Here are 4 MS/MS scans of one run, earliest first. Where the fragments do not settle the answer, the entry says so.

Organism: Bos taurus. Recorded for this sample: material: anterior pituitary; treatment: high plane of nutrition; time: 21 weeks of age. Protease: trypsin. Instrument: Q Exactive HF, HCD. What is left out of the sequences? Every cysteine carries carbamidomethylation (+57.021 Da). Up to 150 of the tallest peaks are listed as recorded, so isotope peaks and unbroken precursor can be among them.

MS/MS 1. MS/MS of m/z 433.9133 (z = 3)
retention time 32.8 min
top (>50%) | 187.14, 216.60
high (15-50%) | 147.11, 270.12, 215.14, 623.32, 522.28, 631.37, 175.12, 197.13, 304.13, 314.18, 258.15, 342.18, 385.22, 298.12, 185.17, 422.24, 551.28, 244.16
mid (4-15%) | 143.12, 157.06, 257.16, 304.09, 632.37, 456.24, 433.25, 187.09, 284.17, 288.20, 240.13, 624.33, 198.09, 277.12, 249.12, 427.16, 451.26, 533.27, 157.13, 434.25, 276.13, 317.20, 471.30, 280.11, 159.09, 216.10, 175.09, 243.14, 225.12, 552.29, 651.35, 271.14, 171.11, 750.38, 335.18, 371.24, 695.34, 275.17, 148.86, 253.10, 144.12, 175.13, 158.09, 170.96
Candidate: not identified

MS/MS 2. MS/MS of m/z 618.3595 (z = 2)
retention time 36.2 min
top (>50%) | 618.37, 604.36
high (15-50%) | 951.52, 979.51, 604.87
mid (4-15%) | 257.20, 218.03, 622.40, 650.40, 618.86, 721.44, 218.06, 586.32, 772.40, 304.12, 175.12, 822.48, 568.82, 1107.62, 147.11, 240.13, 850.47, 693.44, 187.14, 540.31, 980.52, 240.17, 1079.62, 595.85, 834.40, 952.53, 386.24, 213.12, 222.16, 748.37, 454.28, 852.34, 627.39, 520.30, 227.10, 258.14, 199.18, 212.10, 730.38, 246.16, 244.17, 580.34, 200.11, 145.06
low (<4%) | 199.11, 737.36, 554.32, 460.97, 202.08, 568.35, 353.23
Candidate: KKVYVGGLESR (confidence 45%); else something else (confidence 55%)
What each peak is:
| m/z | ion |
|---|---|
| 175.12 | y1+ |
| 240.17 | b2-NH3+ |
| 257.20 | b2+ |
| 554.32 | y10++ |
| 979.51 | y9+ |
| 980.52 | y9+ isotope |
| 1107.62 | y10+ |

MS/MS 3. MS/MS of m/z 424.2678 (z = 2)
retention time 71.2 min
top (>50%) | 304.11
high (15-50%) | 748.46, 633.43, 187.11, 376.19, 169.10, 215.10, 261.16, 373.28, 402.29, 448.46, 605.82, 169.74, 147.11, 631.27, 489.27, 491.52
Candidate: VDFILLK (confidence 80%); else something else (confidence 20%)
What each peak is:
| m/z | ion |
|---|---|
| 147.11 | y1+ |
| 187.11 | a2+ |
| 215.10 | b2+ |
| 373.28 | y3+ |
| 376.19 | int DFI |
| 489.27 | int DFIL |
| 633.43 | y5+ |
| 748.46 | y6+ |

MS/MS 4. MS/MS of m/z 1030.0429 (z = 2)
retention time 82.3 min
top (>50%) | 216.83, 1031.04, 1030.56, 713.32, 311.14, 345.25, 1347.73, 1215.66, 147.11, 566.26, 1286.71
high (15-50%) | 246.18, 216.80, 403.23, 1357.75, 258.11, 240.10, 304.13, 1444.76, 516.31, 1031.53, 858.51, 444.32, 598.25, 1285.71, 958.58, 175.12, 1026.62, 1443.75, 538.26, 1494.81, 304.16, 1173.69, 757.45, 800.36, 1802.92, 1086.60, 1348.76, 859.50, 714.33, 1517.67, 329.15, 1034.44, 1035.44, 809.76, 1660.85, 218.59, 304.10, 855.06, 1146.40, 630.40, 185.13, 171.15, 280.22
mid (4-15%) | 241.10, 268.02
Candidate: unknown
Seems to contain ions of: EQAADTSAAQEVTQLLVER/2 at m/z 1030.02, with y1+ 175.12, b2+ 258.11, y2+ 304.16, b3+ 329.15, y3+ 403.23, y6+ 757.45, y7+ 858.51, y11+ 1285.71